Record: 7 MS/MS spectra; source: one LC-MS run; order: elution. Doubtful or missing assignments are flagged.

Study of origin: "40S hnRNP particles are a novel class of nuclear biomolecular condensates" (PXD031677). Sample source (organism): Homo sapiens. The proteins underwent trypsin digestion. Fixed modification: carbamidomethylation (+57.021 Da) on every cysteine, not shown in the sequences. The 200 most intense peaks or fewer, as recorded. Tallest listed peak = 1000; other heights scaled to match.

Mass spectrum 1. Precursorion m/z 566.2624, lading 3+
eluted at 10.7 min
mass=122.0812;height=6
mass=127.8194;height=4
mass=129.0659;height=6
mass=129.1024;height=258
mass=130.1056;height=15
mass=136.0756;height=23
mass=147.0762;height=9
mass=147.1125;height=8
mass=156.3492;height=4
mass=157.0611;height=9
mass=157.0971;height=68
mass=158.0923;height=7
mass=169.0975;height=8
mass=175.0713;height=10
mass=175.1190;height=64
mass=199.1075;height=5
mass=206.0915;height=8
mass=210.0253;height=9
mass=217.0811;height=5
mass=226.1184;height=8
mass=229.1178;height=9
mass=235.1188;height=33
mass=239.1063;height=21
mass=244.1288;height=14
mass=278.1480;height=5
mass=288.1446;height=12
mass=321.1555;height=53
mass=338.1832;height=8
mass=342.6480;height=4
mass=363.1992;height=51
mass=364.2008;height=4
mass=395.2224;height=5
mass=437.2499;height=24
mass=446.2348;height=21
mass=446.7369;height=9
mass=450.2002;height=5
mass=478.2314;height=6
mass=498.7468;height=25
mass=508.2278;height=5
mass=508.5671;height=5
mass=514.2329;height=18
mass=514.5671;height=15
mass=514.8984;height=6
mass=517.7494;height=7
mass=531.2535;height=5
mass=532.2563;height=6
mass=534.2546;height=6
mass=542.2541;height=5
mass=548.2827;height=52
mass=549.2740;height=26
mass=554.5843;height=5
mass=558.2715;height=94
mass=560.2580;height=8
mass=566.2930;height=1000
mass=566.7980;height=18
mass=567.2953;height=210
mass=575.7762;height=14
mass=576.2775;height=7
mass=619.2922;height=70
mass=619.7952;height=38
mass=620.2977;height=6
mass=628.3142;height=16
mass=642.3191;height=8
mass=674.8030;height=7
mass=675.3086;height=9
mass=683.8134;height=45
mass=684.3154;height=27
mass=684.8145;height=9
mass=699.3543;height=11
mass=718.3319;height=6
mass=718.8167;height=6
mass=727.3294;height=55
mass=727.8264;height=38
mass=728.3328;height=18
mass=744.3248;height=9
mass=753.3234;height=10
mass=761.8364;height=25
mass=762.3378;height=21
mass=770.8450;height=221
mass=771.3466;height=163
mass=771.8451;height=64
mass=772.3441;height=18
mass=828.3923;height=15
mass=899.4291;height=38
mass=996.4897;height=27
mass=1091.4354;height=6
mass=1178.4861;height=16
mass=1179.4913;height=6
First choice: GVSSESSGDREKDSTR
Reliability: 0.99
Elemental formula: C64H109N23O31; Source protein: Splicing factor 3B subunit 2 (SF3B2, Q13435); Order not fixed by the main ion series: G1-V2, G8-D9, R10-D13, S14-T15
Interpreted peaks: 129.1024 a2, 130.1056 a2 isotope, 147.0762 int. SS-CO, 157.0611 int. SS-H2O, 157.0971 b2, 158.0923 y1-NH3, 175.0713 int. SS, 175.1190 y1, 217.0811 int. SE, 226.1184 b3-H2O, 244.1288 b3, 363.1992 y3, 364.2008 y3 isotope, 446.2348 y7²⁺, 446.7369 y7²⁺ isotope, 514.2329 y14³⁺, 514.5671 y14³⁺ isotope, 514.8984 y14³⁺ 2nd isotope, 532.2563 y9²⁺, 560.2580 prec-H2O³⁺, 575.7762 y10²⁺, 576.2775 y10²⁺ isotope, 619.2922 y11²⁺, 619.7952 y11²⁺ isotope, 620.2977 y11²⁺ 2nd isotope, 674.8030 y12-H2O²⁺, 675.3086 y12-H2O²⁺ isotope, 683.8134 y12²⁺, 684.3154 y12²⁺ isotope, 684.8145 y12²⁺ 2nd isotope, 718.3319 y6-NH3, 718.8167 y13-NH3²⁺, 727.3294 y13²⁺, 727.8264 y13²⁺ isotope, 728.3328 y13²⁺ 2nd isotope, 753.3234 b15-NH3²⁺, 761.8364 b15²⁺, 762.3378 b15²⁺ isotope, 770.8450 y14²⁺, 771.3466 y14²⁺ isotope, 771.8451 y14²⁺ 2nd isotope, 772.3441 y14²⁺ 3rd isotope

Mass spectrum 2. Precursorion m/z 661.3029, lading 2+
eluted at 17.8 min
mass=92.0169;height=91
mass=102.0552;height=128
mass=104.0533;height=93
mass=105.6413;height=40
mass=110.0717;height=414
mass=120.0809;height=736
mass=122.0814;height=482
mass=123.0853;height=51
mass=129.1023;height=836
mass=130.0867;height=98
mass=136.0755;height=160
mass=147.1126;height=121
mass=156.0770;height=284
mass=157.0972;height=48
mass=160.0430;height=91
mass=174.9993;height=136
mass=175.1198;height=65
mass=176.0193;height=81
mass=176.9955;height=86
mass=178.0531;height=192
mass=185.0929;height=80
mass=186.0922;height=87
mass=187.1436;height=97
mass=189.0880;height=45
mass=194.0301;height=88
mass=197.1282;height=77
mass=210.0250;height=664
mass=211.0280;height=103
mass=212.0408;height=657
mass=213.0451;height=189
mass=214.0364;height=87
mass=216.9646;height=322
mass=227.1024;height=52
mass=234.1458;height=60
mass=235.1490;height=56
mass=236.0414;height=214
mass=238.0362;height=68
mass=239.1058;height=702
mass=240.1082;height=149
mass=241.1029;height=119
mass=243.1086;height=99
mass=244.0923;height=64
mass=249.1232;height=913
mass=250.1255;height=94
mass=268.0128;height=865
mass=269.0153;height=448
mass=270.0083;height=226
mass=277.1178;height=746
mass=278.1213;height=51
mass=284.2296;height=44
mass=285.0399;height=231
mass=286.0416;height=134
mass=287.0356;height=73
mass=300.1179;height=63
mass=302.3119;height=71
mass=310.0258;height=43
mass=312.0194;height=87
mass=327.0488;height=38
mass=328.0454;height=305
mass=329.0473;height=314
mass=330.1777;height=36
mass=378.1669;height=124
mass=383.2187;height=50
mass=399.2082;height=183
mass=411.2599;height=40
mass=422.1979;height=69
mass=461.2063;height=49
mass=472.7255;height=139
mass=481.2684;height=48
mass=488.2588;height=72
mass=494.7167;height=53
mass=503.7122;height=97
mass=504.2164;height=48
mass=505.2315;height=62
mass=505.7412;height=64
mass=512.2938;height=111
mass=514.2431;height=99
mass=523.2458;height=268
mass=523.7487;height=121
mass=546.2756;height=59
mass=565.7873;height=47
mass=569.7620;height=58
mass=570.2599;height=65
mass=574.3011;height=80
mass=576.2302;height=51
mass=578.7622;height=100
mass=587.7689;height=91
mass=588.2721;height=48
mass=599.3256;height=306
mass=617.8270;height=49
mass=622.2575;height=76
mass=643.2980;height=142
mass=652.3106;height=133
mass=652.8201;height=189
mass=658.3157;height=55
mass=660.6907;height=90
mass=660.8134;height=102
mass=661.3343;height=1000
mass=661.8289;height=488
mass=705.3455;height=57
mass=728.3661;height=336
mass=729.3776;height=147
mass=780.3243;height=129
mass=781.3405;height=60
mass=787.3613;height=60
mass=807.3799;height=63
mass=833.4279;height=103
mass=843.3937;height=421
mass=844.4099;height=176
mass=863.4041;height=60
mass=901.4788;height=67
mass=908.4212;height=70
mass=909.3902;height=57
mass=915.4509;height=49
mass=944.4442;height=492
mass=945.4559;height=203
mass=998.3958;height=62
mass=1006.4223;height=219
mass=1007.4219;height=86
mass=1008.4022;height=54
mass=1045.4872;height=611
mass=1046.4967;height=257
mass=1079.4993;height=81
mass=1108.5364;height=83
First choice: EFTFPWHDSR
Reliability: 0.35
Alternatives: EFFTPWHDSR (confidence 0.10); something else (confidence 0.55)
These differ by one swap of neighbours.
Interpreted peaks under the best match: 102.0552 a1, 110.0717 immonium H, 120.0809 immonium F, 175.1198 y1, 249.1232 a2, 250.1255 a2 isotope, 277.1178 b2, 278.1213 b2 isotope, 378.1669 b3, 472.7255 y7²⁺, 514.2431 y4, 523.2458 y8²⁺, 523.7487 y8²⁺ isotope, 587.7689 y9-H2O²⁺, 588.2721 y9-H2O²⁺ isotope, 652.3106 prec-H2O²⁺, 944.4442 y7, 945.4559 y7 isotope, 1045.4872 y8, 1046.4967 y8 isotope

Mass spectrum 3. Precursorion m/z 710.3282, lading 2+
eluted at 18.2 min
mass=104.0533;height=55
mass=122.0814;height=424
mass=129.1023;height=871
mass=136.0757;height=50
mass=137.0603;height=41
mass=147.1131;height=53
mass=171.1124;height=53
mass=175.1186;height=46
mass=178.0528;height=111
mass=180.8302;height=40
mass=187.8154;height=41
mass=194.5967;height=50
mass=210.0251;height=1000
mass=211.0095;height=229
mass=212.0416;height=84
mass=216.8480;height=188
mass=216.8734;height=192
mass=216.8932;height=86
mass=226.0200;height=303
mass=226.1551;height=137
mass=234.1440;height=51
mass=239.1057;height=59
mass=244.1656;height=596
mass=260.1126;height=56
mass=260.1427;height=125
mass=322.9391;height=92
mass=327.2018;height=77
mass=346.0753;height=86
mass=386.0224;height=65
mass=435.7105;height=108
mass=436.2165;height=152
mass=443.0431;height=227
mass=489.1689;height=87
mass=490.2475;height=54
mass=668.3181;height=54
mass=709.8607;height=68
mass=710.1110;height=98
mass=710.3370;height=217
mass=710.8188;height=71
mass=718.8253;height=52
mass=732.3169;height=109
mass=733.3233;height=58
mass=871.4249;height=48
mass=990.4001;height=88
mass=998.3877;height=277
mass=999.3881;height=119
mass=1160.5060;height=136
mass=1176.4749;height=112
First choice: MKGLEEPEM(ox)DPK
Reliability: 0.90
Elemental formula: C59H98N14O22S2; Source protein: Heterogeneous nuclear ribonucleoprotein U-like protein 2 (HNRNPUL2, Q1KMD3); Order not fixed by the main ion series: M1-K2, G3-L4, P7-D10
Interpreted peaks: 104.0533 immonium M, 129.1023 y1-H2O, 147.1131 y1, 226.1551 y2-H2O, 244.1656 y2, 260.1427 b2, 668.3181 y6-CH4SO, 732.3169 y6, 733.3233 y6 isotope, 990.4001 y8, 1160.5060 y10, 1176.4749 b10

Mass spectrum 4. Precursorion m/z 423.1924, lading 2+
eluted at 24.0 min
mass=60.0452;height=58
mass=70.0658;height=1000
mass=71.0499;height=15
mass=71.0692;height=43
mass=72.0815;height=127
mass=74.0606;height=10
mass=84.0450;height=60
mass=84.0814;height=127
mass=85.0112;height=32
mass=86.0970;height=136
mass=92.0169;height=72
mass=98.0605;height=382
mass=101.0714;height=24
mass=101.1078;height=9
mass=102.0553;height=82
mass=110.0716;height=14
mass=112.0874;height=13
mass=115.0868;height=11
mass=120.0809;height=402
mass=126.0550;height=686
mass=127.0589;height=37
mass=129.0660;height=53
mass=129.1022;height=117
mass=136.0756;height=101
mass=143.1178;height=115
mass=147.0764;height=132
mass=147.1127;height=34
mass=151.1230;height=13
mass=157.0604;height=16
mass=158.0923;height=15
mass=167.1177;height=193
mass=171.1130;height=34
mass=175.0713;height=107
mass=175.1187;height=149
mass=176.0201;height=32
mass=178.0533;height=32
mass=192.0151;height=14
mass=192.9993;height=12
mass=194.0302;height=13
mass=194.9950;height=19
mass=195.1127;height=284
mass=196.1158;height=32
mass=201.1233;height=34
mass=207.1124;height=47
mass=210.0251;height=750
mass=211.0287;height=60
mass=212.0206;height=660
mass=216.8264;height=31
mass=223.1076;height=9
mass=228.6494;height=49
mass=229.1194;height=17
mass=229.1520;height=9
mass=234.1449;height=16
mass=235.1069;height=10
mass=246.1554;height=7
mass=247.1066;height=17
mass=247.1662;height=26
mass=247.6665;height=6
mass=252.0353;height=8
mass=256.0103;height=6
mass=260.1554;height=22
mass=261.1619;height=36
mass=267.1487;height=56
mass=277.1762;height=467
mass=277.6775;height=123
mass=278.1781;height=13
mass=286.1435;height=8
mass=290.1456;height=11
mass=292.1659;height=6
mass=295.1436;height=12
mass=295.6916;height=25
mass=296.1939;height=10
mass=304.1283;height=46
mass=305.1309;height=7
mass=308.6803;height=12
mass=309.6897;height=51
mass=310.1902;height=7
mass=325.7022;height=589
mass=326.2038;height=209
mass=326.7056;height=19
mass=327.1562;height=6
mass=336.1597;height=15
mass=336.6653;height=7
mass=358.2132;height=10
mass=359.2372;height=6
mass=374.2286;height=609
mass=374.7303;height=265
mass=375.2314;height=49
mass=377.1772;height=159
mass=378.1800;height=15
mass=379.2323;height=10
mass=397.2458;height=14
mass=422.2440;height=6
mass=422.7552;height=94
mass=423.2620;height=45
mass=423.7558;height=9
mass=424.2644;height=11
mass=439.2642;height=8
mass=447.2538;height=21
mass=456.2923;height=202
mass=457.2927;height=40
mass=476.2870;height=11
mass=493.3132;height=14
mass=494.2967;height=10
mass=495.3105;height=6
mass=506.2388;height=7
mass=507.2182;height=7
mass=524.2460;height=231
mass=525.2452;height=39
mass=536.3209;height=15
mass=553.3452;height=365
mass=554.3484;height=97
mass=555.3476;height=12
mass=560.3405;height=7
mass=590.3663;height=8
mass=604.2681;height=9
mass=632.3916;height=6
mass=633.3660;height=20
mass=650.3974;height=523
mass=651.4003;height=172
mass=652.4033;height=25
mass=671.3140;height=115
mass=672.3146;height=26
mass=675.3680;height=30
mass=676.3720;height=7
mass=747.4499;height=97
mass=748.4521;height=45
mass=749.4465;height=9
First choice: SSFFSDR
Reliability: 0.90
Elemental formula: C37H52N10O13; Source protein: ATP-dependent RNA helicase DDX3X (DDX3X, O00571); Order not fixed by the main ion series: none
Interpreted peaks: 60.0452 a1, 112.0874 immonium R-NH3, 120.0809 immonium F, 147.0764 a2, 157.0604 b2-H2O, 158.0923 y1-NH3, 175.0713 b2, 175.1187 y1, 290.1456 y2, 304.1283 b3-H2O, 305.1309 b3-H2O isotope, 327.1562 y5-H2O²⁺, 336.1597 y5²⁺, 377.1772 y3, 378.1800 y3 isotope, 506.2388 y4-H2O, 507.2182 y4-NH3, 524.2460 y4, 525.2452 y4 isotope, 671.3140 y5, 672.3146 y5 isotope

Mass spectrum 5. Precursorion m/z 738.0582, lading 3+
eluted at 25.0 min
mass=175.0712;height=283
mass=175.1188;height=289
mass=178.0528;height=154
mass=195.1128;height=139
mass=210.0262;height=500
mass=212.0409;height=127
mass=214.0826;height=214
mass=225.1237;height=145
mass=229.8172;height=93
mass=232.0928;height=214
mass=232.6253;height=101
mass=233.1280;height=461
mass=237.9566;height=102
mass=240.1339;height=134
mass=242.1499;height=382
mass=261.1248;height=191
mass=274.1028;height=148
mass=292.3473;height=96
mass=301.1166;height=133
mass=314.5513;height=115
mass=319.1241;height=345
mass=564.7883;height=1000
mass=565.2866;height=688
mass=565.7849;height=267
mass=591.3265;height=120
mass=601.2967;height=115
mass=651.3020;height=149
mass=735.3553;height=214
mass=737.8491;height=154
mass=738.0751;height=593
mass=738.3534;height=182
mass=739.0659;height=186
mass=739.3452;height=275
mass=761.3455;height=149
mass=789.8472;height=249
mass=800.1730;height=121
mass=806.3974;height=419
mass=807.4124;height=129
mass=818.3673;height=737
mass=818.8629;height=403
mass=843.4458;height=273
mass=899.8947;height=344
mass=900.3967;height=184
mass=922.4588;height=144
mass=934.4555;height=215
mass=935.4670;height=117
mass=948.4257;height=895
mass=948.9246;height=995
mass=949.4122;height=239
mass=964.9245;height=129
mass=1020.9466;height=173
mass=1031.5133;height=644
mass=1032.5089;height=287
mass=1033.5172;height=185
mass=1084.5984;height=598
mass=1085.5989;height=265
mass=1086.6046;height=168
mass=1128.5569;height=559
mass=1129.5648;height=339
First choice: IQKKEEKAEPPQAMNALMR
Reliability: 0.90
Elemental formula: C94H162N28O29S2; Source protein: Interleukin enhancer-binding factor 3 (ILF3, Q12906); Order not fixed by the main ion series: I1-Q2, K3-E9, M14-M18
Interpreted peaks: 175.1188 y1, 225.1237 b2-NH3, 242.1499 b2, 564.7883 y10²⁺, 565.2866 y10²⁺ isotope, 565.7849 y10²⁺ 2nd isotope, 591.3265 b10²⁺, 735.3553 y6, 806.3974 y7, 934.4555 y8, 935.4670 y8 isotope, 1031.5133 y9, 1032.5089 y9 isotope, 1033.5172 y9 2nd isotope, 1084.5984 b9, 1085.5989 b9 isotope, 1086.6046 b9 2nd isotope, 1128.5569 y10, 1129.5648 y10 isotope

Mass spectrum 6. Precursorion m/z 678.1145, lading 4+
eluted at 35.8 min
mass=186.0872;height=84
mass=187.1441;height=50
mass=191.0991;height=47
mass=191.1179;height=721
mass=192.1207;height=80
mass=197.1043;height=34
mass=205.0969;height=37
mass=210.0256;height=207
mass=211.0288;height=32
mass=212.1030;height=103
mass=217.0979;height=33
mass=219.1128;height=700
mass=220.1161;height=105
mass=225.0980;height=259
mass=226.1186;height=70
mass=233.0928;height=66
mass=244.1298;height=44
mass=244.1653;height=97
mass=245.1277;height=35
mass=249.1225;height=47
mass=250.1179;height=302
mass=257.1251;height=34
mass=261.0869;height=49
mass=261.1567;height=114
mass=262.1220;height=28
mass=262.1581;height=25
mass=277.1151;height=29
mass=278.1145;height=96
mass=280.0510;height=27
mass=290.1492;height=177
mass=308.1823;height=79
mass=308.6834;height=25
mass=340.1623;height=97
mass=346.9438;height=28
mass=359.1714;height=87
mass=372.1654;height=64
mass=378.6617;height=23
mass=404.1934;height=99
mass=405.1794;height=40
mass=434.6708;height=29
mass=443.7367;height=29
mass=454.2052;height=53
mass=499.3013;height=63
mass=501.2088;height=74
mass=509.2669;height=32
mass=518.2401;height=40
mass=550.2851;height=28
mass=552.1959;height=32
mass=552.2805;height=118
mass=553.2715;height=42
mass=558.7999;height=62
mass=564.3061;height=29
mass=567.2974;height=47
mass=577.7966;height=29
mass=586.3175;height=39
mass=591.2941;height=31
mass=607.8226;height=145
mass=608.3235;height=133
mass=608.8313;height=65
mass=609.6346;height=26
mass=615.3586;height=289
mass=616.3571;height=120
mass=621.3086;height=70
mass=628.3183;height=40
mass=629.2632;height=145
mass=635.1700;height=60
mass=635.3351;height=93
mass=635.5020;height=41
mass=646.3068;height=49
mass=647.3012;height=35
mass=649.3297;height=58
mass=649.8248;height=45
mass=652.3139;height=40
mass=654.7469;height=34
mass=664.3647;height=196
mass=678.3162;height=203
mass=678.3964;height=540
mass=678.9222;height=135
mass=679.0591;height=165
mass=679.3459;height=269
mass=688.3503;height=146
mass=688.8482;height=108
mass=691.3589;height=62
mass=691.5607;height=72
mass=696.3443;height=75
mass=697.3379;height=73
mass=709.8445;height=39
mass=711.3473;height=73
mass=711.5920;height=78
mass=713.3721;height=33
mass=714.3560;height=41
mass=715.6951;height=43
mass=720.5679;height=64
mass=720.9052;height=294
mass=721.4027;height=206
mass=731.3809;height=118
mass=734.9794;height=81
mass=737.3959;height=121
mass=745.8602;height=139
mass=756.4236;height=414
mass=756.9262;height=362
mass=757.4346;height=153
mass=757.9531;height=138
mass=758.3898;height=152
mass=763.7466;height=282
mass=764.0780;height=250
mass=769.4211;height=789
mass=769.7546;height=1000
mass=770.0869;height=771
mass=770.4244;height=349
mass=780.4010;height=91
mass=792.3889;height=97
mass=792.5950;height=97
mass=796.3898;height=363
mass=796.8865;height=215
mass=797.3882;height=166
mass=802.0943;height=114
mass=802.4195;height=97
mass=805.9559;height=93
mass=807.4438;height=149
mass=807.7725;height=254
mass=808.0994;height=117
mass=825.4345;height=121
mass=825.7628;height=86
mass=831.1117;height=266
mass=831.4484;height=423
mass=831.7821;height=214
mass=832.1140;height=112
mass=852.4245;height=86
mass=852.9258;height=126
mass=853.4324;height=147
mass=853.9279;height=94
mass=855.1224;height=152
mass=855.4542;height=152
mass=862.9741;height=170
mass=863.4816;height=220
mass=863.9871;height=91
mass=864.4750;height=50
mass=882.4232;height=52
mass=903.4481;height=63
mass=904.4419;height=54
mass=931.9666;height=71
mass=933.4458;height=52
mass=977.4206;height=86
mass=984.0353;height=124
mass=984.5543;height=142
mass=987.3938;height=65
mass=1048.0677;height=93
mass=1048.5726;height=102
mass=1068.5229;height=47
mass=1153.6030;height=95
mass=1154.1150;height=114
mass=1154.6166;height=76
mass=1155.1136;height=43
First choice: FAANPNQNKNVALLSQLYHSPARR
Reliability: 0.99
Elemental formula: C119H189N39O34; Source protein: ELAV-like protein 1 (ELAVL1, Q15717); Order not fixed by the main ion series: F1-A2, P5-N6, N8-K9, Q16-L17, Y18-S20, P21-R24
Interpreted peaks: 191.1179 a2, 192.1207 a2 isotope, 219.1128 b2, 220.1161 b2 isotope, 257.1251 int. AAN, 290.1492 b3, 340.1623 int. PNQ, 404.1934 b4, 443.7367 y7²⁺, 454.2052 int. NPNQ, 499.3013 y4, 564.3061 y9²⁺, 591.2941 b11-NH3²⁺, 607.8226 y10²⁺, 608.3235 y10²⁺ isotope, 664.3647 y11²⁺, 696.3443 int. PNQNKN, 720.9052 y12²⁺, 721.4027 y12²⁺ isotope, 756.4236 y13²⁺, 756.9262 y13²⁺ isotope, 757.4346 y13²⁺ 2nd isotope, 769.4211 y20³⁺, 769.7546 y20³⁺ isotope, 770.0869 y20³⁺ 2nd isotope, 770.4244 y20³⁺ 3rd isotope, 805.9559 y14²⁺, 807.4438 y21³⁺, 807.7725 y21³⁺ isotope, 831.1117 y22³⁺, 831.4484 y22³⁺ isotope, 831.7821 y22³⁺ 2nd isotope, 832.1140 y22³⁺ 3rd isotope, 862.9741 y15²⁺, 863.4816 y15²⁺ isotope, 863.9871 y15²⁺ 2nd isotope, 984.0353 y17²⁺, 1048.0677 y18²⁺, 1048.5726 y18²⁺ isotope

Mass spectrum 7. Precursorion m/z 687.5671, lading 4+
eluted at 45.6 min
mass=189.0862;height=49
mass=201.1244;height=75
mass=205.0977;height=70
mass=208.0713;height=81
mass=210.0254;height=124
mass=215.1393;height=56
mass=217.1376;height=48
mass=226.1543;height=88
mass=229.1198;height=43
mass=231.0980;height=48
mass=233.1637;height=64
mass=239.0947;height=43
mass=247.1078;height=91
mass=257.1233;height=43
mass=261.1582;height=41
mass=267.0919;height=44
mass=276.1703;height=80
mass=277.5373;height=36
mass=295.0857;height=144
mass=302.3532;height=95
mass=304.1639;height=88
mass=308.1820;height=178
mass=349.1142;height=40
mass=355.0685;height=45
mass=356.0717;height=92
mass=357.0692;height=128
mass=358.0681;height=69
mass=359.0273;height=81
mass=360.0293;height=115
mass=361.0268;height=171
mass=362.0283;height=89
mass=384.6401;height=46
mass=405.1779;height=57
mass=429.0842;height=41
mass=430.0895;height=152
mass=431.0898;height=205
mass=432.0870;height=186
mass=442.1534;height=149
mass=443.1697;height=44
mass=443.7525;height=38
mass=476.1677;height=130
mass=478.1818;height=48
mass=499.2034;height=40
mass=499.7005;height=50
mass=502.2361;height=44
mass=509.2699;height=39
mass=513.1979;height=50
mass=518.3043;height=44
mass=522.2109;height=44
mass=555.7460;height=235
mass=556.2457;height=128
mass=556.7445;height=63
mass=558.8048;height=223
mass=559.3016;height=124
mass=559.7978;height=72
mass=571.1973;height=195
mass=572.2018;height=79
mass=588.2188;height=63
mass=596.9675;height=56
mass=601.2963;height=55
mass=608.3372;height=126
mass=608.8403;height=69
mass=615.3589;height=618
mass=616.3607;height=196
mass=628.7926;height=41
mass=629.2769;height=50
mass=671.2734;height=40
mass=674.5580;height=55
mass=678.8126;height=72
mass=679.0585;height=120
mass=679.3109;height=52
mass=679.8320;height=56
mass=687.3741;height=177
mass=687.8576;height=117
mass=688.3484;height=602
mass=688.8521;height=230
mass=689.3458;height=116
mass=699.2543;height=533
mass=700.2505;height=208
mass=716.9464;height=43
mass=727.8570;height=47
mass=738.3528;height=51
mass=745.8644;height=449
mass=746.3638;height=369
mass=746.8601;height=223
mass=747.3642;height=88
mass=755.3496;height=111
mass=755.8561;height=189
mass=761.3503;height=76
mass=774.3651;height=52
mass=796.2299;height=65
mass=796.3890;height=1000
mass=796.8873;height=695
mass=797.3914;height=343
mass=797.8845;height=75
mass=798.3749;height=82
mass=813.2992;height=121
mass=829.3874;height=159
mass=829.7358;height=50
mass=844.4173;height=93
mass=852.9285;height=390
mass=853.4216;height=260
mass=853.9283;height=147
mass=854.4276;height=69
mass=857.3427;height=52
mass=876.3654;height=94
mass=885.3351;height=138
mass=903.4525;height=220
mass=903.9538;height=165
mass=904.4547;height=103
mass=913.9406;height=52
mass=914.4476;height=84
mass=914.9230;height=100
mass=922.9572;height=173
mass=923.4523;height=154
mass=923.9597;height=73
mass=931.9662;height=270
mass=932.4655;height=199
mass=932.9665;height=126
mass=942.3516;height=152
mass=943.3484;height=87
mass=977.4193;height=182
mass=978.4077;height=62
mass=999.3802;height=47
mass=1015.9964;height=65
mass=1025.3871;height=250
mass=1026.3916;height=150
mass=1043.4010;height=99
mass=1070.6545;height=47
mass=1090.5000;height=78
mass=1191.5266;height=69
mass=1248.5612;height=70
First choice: DFYGESGEGLDDTLADFWAQLLER
Reliability: 0.60
Alternatives: something else (confidence 0.40)
Interpreted peaks: 304.1639 y2, 699.2543 b6, 885.3351 b8, 903.4525 y15²⁺, 903.9538 y15²⁺ isotope, 904.4547 y15²⁺ 2nd isotope, 922.9572 y16-H2O²⁺, 923.4523 y16-H2O²⁺ isotope, 923.9597 y16-H2O²⁺ 2nd isotope, 931.9662 y16²⁺, 932.4655 y16²⁺ isotope, 932.9665 y16²⁺ 2nd isotope, 942.3516 b9, 943.3484 b9 isotope, 1015.9964 y18-H2O²⁺